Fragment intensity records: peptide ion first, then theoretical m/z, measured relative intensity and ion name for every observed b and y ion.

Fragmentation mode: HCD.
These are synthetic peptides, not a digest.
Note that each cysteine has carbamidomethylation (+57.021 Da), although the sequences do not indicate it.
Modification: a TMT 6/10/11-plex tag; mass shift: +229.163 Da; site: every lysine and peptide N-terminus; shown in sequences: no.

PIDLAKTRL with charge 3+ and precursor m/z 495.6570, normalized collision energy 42
1) 132.10   3 y1
2) 288.20   4 y2
3) 327.22   2 b1
4) 373.76   1 y4²⁺
5) 389.25   4 y3
6) 409.28   73 y5²⁺
7) 440.31   18 b2
8) 465.82   50 y6²⁺
9) 523.33   9 y7²⁺
10) 548.86   21 b6²⁺
11) 555.33   100 b3
12) 579.87   3 y8²⁺
13) 668.42   14 b4
14) 739.46   5 b5
15) 746.51   2 y4
16) 817.55   6 y5
17) 930.63   3 y6
18) 1045.66   7 y7
19) 1158.74   4 y8

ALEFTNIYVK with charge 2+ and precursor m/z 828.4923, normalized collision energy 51
1) 301.21   100 b1
2) 376.28   19 y1
3) 414.29   44 b2
4) 475.34   7 y2
5) 543.33   58 b3
6) 638.41   3 y3
7) 690.40   16 b4
8) 791.45   7 b5
9) 905.49   6 b6

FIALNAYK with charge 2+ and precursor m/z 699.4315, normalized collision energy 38
1) 376.28   48 y1
2) 377.24   100 b1
3) 490.32   57 b2
4) 539.34   35 y2
5) 561.36   64 b3
6) 610.38   30 y3
7) 674.44   31 b4
8) 724.42   33 y4
9) 788.49   25 b5
10) 837.50   22 y5
11) 859.52   18 b6
12) 908.54   29 y6
13) 1021.62   15 y7
14) 1022.59   10 b7